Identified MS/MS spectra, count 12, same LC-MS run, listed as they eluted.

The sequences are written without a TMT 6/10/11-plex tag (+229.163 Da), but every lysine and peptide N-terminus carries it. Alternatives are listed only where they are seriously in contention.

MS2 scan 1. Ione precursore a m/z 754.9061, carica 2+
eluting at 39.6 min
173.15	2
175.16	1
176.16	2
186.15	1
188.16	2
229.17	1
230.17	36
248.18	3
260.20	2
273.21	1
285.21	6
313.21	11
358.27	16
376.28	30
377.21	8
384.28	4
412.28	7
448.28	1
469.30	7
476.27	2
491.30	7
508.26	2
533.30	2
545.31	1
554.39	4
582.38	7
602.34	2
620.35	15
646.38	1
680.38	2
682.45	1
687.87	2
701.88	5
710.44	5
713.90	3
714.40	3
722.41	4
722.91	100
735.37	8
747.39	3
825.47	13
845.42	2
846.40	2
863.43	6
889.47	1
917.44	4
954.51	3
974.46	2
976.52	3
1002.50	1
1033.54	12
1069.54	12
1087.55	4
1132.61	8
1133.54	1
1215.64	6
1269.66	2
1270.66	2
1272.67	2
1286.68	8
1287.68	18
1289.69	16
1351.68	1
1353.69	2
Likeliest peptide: M[Oxidation]VGLQDEDK
Confidence: 0.99
PTMs: oxidation on M1
Calculated mass: 1507.7958 Da
Matched intensity: 70%
Backbone bonds with an ion: 8 of 8
Measured neutral mass: 1507.798 Da
Labelled peaks: 376.28: y(1) | 491.30: y(2) | 620.35: y(3) | 735.37: y(4) | 863.43: y(5) | 976.52: y(6) | 1033.54: y(7) | 1132.61: y(8) | 377.21: b(1) | 476.27: b(2) | 533.30: b(3) | 646.38: b(4) | 889.47: b(6) | 1133.54: b(8) | 358.27: y(1)-H2O | 602.34: y(3)-H2O | 845.42: y(5)-H2O | 846.40: y(5)-NH3 | 412.28: b(2)-CH4SO | 469.30: b(3)-CH4SO | 582.38: b(4)-CH4SO | 710.44: b(5)-CH4SO | 825.47: b(6)-CH4SO | 954.51: b(7)-CH4SO | 1069.54: b(8)-CH4SO | 448.28: a(2) | 722.91: precursor-CH4SO++ | 230.17: whole tag

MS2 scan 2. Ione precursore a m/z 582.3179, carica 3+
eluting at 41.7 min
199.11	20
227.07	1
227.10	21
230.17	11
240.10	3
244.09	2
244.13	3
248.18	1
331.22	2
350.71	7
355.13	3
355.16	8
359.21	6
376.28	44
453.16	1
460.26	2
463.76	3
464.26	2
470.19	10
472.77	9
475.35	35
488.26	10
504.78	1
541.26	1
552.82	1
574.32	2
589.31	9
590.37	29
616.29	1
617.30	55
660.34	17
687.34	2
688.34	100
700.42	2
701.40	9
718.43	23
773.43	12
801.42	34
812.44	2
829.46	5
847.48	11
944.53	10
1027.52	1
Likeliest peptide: EEEAIPEQDVK
Confidence: 0.99
PTMs: only the fixed ones
Calculated mass: 1743.9296 Da
Matched intensity: 96%
Backbone bonds with an ion: 10 of 10
Measured neutral mass: 1743.932 Da
Labelled peaks: 376.28: y(1) | 475.35: y(2) | 590.37: y(3) | 718.43: y(4) | 847.48: y(5) | 944.53: y(6) | 472.77: y(6)++ | 359.21: b(1) | 488.26: b(2) | 617.30: b(3) | 688.34: b(4) | 801.42: b(5) | 1027.52: b(7) | 700.42: y(4)-H2O | 701.40: y(4)-NH3 | 350.71: y(4)-H2O++ | 829.46: y(5)-H2O | 463.76: y(6)-H2O++ | 464.26: y(6)-NH3++ | 331.22: a(1) | 460.26: a(2) | 589.31: a(3) | 660.34: a(4) | 773.43: a(5) | 199.11: int. PE-CO | 227.10: int. PE | 244.09: int. QD | 355.16: int. PEQ | 470.19: int. PEQD | 230.17: whole tag

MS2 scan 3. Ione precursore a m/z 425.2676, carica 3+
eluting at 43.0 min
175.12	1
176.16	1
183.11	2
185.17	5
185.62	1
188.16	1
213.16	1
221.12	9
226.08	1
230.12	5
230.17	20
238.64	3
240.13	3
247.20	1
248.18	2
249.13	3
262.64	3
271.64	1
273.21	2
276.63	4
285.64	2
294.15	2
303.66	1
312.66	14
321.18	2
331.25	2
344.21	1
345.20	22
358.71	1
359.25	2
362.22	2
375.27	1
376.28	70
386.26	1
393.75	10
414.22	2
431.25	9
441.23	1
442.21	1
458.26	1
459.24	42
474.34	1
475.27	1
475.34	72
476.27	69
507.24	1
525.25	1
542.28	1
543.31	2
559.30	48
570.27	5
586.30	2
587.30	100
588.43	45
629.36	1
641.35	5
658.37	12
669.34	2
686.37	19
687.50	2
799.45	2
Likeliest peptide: DNQVLVK
Confidence: 0.99
PTMs: only the fixed ones
Calculated mass: 1272.7807 Da
Matched intensity: 74%
Backbone bonds with an ion: 6 of 6
Measured neutral mass: 1272.781 Da
Labelled peaks: 376.28: y(1) | 475.34: y(2) | 588.43: y(3) | 687.50: y(4) | 345.20: b(1) | 459.24: b(2) | 587.30: b(3) | 686.37: b(4) | 799.45: b(5) | 359.25: y(1)-NH3 | 441.23: b(2)-H2O | 442.21: b(2)-NH3 | 570.27: b(3)-NH3 | 669.34: b(4)-NH3 | 431.25: a(2) | 559.30: a(3) | 658.37: a(4) | 185.17: int. VL-CO | 213.16: int. VL | 230.17: whole tag

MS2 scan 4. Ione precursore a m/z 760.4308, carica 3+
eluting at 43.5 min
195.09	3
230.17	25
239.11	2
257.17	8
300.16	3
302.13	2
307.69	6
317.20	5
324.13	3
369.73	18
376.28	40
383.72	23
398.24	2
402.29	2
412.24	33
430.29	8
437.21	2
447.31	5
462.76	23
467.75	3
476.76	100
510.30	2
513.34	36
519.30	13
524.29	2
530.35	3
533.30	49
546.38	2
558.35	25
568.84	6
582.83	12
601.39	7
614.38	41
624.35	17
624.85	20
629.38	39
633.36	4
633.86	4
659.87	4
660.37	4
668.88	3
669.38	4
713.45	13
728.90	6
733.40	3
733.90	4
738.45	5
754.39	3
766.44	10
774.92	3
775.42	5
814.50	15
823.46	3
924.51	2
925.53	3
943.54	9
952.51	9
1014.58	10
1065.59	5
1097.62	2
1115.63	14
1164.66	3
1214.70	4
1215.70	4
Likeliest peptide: SIQAHGELVTAETVTHK
Confidence: 0.99
PTMs: only the fixed ones
Calculated mass: 2278.2687 Da
Matched intensity: 89%
Backbone bonds with an ion: 16 of 16
Measured neutral mass: 2278.271 Da
Labelled peaks: 376.28: y(1) | 513.34: y(2) | 257.17: y(2)++ | 614.38: y(3) | 307.69: y(3)++ | 713.45: y(4) | 814.50: y(5) | 943.54: y(6) | 1014.58: y(7) | 1115.63: y(8) | 1214.70: y(9) | 317.20: b(1) | 430.29: b(2) | 558.35: b(3) | 629.38: b(4) | 766.44: b(5) | 383.72: b(5)++ | 823.46: b(6) | 412.24: b(6)++ | 952.51: b(7) | 476.76: b(7)++ | 1065.59: b(8) | 533.30: b(8)++ | 1164.66: b(9) | 582.83: b(9)++ | 633.36: b(10)++ | 668.88: b(11)++ | 733.40: b(12)++ | 925.53: y(6)-H2O | 1097.62: y(8)-H2O | 467.75: b(7)-H2O++ | 524.29: b(8)-H2O++ | 624.35: b(10)-H2O++ | 659.87: b(11)-H2O++ | 774.92: b(13)-H2O++ | 402.29: a(2) | 530.35: a(3) | 601.39: a(4) | 738.45: a(5) | 924.51: a(7) | 195.09: int. HG | 239.11: int. TH | 300.16: int. GEL | 302.13: int. TAE | 324.13: int. HGE | 437.21: int. HGEL | 230.17: whole tag | 624.85: b(10)-H2O++ 13C | 633.86: b(10)++ 13C | 660.37: b(11)-H2O++ 13C | 669.38: b(11)++ 13C | 733.90: b(12)++ 13C | 775.42: b(13)-H2O++ 13C | 1215.70: y(9) 13C

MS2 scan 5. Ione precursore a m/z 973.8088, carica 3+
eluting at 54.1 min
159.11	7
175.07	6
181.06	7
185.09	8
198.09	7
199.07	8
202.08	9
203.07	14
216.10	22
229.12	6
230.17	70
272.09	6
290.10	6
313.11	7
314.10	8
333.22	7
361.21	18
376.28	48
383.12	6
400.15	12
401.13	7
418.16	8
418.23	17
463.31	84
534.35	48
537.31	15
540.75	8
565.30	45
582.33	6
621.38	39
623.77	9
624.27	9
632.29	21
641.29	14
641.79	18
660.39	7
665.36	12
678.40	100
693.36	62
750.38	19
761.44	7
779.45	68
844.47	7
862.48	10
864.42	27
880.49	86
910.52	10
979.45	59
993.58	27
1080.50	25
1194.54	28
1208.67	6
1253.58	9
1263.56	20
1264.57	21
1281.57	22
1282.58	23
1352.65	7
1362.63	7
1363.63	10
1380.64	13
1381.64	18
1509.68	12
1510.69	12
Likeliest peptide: MGFQGNDTNSVESDSQLTTGSASK
Confidence: 0.99
PTMs: only the fixed ones
Calculated mass: 2918.3969 Da
Matched intensity: 87%
Backbone bonds with an ion: 21 of 23
Measured neutral mass: 2918.405 Da
Labelled peaks: 376.28: y(1) | 463.31: y(2) | 534.35: y(3) | 621.38: y(4) | 678.40: y(5) | 779.45: y(6) | 880.49: y(7) | 993.58: y(8) | 1208.67: y(10) | 361.21: b(1) | 418.23: b(2) | 565.30: b(3) | 693.36: b(4) | 750.38: b(5) | 864.42: b(6) | 979.45: b(7) | 1080.50: b(8) | 1194.54: b(9) | 1281.57: b(10) | 1380.64: b(11) | 1509.68: b(12) | 660.39: y(5)-H2O | 761.44: y(6)-H2O | 862.48: y(7)-H2O | 1263.56: b(10)-H2O | 1362.63: b(11)-H2O | 333.22: a(1) | 537.31: a(3) | 665.36: a(4) | 1253.58: a(10) | 1352.65: a(11) | 175.07: int. SD-CO | 198.09: int. TN-H2O | 202.08: int. NS | 203.07: int. SD | 216.10: int. TN | 229.12: int. VE | 272.09: int. SDS-H2O | 290.10: int. SDS | 418.16: int. DTNS | 230.17: whole tag | 1264.57: b(10)-H2O 13C | 1282.58: b(10) 13C | 1363.63: b(11)-H2O 13C | 1381.64: b(11) 13C | 1510.69: b(12) 13C

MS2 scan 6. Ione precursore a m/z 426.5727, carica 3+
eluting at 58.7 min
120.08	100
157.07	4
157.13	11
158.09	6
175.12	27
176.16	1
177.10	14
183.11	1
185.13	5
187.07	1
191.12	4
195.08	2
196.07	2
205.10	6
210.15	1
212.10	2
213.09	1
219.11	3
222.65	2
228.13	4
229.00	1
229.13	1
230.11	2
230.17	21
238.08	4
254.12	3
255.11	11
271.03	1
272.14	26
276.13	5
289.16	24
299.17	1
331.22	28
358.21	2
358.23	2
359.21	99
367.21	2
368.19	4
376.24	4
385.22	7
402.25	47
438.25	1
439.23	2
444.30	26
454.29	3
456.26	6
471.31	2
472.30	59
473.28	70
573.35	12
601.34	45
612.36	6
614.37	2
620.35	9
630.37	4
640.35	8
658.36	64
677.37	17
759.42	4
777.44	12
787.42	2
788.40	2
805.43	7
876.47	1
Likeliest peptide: EIEGFALNR
Confidence: 0.99
PTMs: only the fixed ones
Calculated mass: 1276.6978 Da
Matched intensity: 91%
Backbone bonds with an ion: 8 of 8
Measured neutral mass: 1276.696 Da
Labelled peaks: 175.12: y(1) | 289.16: y(2) | 402.25: y(3) | 473.28: y(4) | 620.35: y(5) | 677.37: y(6) | 359.21: b(1) | 472.30: b(2) | 601.34: b(3) | 658.36: b(4) | 805.43: b(5) | 876.47: b(6) | 158.09: y(1)-NH3 | 272.14: y(2)-NH3 | 385.22: y(3)-NH3 | 456.26: y(4)-NH3 | 788.40: y(7)-H2O | 454.29: b(2)-H2O | 640.35: b(4)-H2O | 787.42: b(5)-H2O | 331.22: a(1) | 444.30: a(2) | 573.35: a(3) | 630.37: a(4) | 777.44: a(5) | 157.13: int. AL-CO | 177.10: int. GF-CO | 185.13: int. AL | 187.07: int. EG | 191.12: int. FA-CO | 205.10: int. GF | 219.11: int. FA | 228.13: int. LN | 276.13: int. GFA | 299.17: int. ALN | 120.08: immonium F | 230.17: whole tag

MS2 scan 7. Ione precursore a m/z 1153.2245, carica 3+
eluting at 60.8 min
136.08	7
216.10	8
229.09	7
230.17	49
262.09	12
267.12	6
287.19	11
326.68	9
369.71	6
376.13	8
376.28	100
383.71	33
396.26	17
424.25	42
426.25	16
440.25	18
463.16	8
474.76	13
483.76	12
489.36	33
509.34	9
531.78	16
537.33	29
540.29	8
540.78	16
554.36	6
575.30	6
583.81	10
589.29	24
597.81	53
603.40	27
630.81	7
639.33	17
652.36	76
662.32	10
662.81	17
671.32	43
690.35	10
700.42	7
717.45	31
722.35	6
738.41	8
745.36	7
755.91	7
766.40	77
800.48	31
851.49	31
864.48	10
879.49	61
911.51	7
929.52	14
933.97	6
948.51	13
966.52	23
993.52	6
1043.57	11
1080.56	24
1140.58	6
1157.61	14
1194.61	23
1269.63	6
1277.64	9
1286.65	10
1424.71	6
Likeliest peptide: GHLDNISNNM[Oxidation]FIGATNYENNEM[Oxidation]NNIK
Confidence: 0.99
PTMs: oxidation on M10 and oxidation on M22
Calculated mass: 3456.6444 Da
Matched intensity: 89%
Backbone bonds with an ion: 16 of 25
Measured neutral mass: 3456.652 Da
Labelled peaks: 376.28: y(1) | 489.36: y(2) | 603.40: y(3) | 717.45: y(4) | 864.48: y(5) | 993.52: y(6) | 287.19: b(1) | 424.25: b(2) | 537.33: b(3) | 652.36: b(4) | 326.68: b(4)++ | 766.40: b(5) | 383.71: b(5)++ | 879.49: b(6) | 440.25: b(6)++ | 966.52: b(7) | 483.76: b(7)++ | 1080.56: b(8) | 540.78: b(8)++ | 1194.61: b(9) | 597.81: b(9)++ | 671.32: b(10)++ | 700.42: y(4)-NH3 | 800.48: y(5)-CH4SO | 929.52: y(6)-CH4SO | 1043.57: y(7)-CH4SO | 1157.61: y(8)-CH4SO | 1286.65: y(9)-CH4SO | 948.51: b(7)-H2O | 474.76: b(7)-H2O++ | 531.78: b(8)-H2O++ | 589.29: b(9)-NH3++ | 1277.64: b(10)-CH4SO | 662.32: b(10)-H2O++ | 662.81: b(10)-NH3++ | 1424.71: b(11)-CH4SO | 396.26: a(2) | 509.34: a(3) | 738.41: a(5) | 851.49: a(6) | 216.10: int. TN | 229.09: int. NN | 262.09: int. NM[Oxidation] | 376.13: int. NNM[Oxidation] | 463.16: int. SNNM[Oxidation] | 136.08: immonium Y | 230.17: whole tag

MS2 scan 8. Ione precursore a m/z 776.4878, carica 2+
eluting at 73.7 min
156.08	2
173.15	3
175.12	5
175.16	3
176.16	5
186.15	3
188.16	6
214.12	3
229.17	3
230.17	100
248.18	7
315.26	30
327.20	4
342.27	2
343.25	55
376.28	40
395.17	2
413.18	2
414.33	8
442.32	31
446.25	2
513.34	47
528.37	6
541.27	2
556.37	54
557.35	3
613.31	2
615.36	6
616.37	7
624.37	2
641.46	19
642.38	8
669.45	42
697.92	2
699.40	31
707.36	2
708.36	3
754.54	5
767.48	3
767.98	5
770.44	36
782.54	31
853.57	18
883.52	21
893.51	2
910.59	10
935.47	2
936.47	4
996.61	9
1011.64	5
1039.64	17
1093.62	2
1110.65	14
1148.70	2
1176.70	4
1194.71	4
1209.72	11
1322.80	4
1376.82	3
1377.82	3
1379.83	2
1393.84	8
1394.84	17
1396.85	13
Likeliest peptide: LVNLLAGEHK
Confidence: 0.99
PTMs: only the fixed ones
Calculated mass: 1550.9550 Da
Matched intensity: 84%
Backbone bonds with an ion: 9 of 9
Measured neutral mass: 1550.961 Da
Labelled peaks: 376.28: y(1) | 513.34: y(2) | 642.38: y(3) | 699.40: y(4) | 770.44: y(5) | 883.52: y(6) | 996.61: y(7) | 1110.65: y(8) | 1209.72: y(9) | 343.25: b(1) | 442.32: b(2) | 556.37: b(3) | 669.45: b(4) | 782.54: b(5) | 853.57: b(6) | 910.59: b(7) | 1039.64: b(8) | 1176.70: b(9) | 624.37: y(3)-H2O | 1093.62: y(8)-NH3 | 315.26: a(1) | 414.33: a(2) | 528.37: a(3) | 641.46: a(4) | 754.54: a(5) | 1011.64: a(8) | 1148.70: a(9) | 767.48: precursor-H2O++ | 767.98: precursor-NH3++ | 214.12: int. VN | 327.20: int. VNL | 395.17: int. AGEH | 230.17: whole tag

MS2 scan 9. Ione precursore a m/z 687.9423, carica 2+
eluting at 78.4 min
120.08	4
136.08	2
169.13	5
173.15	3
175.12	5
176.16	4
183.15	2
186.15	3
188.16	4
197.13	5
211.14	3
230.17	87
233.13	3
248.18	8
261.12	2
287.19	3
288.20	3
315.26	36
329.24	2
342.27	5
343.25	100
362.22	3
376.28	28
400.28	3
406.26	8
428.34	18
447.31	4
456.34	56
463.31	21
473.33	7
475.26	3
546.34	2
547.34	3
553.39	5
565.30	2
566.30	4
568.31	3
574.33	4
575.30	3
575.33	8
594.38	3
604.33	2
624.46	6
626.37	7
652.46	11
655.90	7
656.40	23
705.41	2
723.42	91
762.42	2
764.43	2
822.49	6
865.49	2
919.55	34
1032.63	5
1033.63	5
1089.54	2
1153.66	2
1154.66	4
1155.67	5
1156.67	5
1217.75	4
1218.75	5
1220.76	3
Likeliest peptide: LIPVPYSK
Confidence: 0.99
PTMs: only the fixed ones
Calculated mass: 1373.8688 Da
Matched intensity: 76%
Backbone bonds with an ion: 7 of 7
Measured neutral mass: 1373.870 Da
Labelled peaks: 376.28: y(1) | 463.31: y(2) | 626.37: y(3) | 723.42: y(4) | 362.22: y(4)++ | 822.49: y(5) | 919.55: y(6) | 1032.63: y(7) | 343.25: b(1) | 456.34: b(2) | 553.39: b(3) | 652.46: b(4) | 705.41: y(4)-H2O | 315.26: a(1) | 428.34: a(2) | 624.46: a(4) | 169.13: int. PV-CO | 183.15: int. IP-CO | 197.13: int. PV | 211.14: int. IP | 233.13: int. PY-CO | 261.12: int. PY | 136.08: immonium Y | 230.17: whole tag | 1033.63: y(7) 13C

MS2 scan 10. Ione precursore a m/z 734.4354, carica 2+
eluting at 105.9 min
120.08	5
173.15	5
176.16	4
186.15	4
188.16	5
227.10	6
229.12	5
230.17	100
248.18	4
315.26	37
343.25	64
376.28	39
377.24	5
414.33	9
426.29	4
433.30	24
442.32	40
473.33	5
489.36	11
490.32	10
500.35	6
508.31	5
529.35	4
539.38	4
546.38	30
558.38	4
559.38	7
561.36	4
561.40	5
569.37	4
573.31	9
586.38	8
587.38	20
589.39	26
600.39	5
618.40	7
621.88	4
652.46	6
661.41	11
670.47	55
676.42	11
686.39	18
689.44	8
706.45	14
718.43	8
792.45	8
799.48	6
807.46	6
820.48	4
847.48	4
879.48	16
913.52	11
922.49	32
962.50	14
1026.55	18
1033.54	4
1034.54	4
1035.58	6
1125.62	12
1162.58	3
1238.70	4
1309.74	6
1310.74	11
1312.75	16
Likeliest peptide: LVFSMDIGK
Confidence: 0.99
PTMs: only the fixed ones
Calculated mass: 1466.8573 Da
Matched intensity: 60%
Backbone bonds with an ion: 8 of 8
Measured neutral mass: 1466.856 Da
Labelled peaks: 376.28: y(1) | 433.30: y(2) | 546.38: y(3) | 661.41: y(4) | 792.45: y(5) | 879.48: y(6) | 1026.55: y(7) | 1125.62: y(8) | 343.25: b(1) | 442.32: b(2) | 589.39: b(3) | 676.42: b(4) | 807.46: b(5) | 922.49: b(6) | 1035.58: b(7) | 529.35: y(3)-NH3 | 315.26: a(1) | 414.33: a(2) | 561.40: a(3) | 229.12: int. DI | 120.08: immonium F | 230.17: whole tag
Probably co-isolated: FLVEEDAEAM[Oxidation]MAELK/3 at m/z 734.05, with 489.36: y(2) | 490.32: b(2) | 618.40: y(3) | 689.44: y(4) | 718.43: b(4) | 820.48: y(5) | 847.48: b(5) | 962.50: b(6) | 1033.54: b(7) | 1162.58: b(8)

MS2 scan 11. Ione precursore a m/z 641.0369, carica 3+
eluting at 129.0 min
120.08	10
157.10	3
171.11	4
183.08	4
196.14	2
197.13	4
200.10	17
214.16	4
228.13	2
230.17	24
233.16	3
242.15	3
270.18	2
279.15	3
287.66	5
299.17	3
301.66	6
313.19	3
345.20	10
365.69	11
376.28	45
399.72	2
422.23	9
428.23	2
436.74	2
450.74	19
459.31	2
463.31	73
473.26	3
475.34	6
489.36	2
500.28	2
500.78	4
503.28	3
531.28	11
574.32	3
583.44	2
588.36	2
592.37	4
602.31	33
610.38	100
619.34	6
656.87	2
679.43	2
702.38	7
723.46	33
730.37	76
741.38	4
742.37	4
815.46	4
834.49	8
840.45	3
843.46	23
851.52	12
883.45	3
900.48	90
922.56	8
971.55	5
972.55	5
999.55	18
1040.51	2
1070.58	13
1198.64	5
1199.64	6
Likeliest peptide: DWAQLGVAQLFSK
Confidence: 0.99
PTMs: only the fixed ones
Calculated mass: 1920.0875 Da
Matched intensity: 85%
Backbone bonds with an ion: 12 of 12
Measured neutral mass: 1920.089 Da
Labelled peaks: 376.28: y(1) | 463.31: y(2) | 610.38: y(3) | 723.46: y(4) | 851.52: y(5) | 922.56: y(6) | 345.20: b(1) | 531.28: b(2) | 602.31: b(3) | 730.37: b(4) | 843.46: b(5) | 900.48: b(6) | 999.55: b(7) | 1070.58: b(8) | 1198.64: b(9) | 592.37: y(3)-H2O | 834.49: y(5)-NH3 | 883.45: b(6)-NH3 | 503.28: a(2) | 574.32: a(3) | 702.38: a(4) | 815.46: a(5) | 971.55: a(7) | 157.10: int. GV | 171.11: int. LG | 200.10: int. AQ | 214.16: int. QL-CO | 228.13: int. GVA | 242.15: int. QL | 270.18: int. LGV | 299.17: int. QLG | 313.19: int. AQL | 120.08: immonium F | 230.17: whole tag | 972.55: a(7) 13C | 1199.64: b(9) 13C

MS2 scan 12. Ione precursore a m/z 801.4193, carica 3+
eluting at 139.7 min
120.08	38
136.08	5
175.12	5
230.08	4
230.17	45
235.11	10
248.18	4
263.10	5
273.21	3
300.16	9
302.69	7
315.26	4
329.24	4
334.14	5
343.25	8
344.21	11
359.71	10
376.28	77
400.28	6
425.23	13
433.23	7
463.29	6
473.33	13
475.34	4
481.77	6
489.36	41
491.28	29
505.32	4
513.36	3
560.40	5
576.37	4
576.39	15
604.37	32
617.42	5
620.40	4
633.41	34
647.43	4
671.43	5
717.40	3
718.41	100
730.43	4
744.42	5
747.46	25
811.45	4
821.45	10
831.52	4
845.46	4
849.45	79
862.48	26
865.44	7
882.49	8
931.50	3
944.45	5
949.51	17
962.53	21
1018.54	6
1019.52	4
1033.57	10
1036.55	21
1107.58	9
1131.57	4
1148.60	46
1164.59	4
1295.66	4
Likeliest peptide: NFINMLADFASSDNGSLK
Confidence: 0.99
PTMs: only the fixed ones
Calculated mass: 2401.2353 Da
Matched intensity: 82%
Backbone bonds with an ion: 17 of 17
Measured neutral mass: 2401.236 Da
Labelled peaks: 376.28: y(1) | 489.36: y(2) | 576.39: y(3) | 633.41: y(4) | 747.46: y(5) | 862.48: y(6) | 949.51: y(7) | 1036.55: y(8) | 1107.58: y(9) | 344.21: b(1) | 491.28: b(2) | 604.37: b(3) | 718.41: b(4) | 849.45: b(5) | 962.53: b(6) | 1033.57: b(7) | 1148.60: b(8) | 1295.66: b(9) | 730.43: y(5)-NH3 | 845.46: y(6)-NH3 | 931.50: y(7)-H2O | 1018.54: y(8)-H2O | 1019.52: y(8)-NH3 | 1131.57: b(8)-NH3 | 463.29: a(2) | 576.37: a(3) | 821.45: a(5) | 230.08: int. DN | 235.11: int. DF-CO | 263.10: int. DF | 300.16: int. LAD | 334.14: int. ADF | 120.08: immonium F | 230.17: whole tag

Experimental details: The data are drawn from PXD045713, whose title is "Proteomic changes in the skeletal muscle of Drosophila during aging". Origin (species): Drosophila melanogaster. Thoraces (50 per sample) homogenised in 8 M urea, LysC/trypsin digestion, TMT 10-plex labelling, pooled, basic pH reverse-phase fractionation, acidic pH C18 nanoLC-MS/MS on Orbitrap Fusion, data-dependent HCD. Sample conditions: run type: fraction series; strain: w1118; material: thorax (skeletal muscle), male; mixed conditions: age 1 week and 8 weeks; fraction: 15. Protein cleavage by trypsin. Instrument and fragmentation method: Orbitrap Fusion, HCD.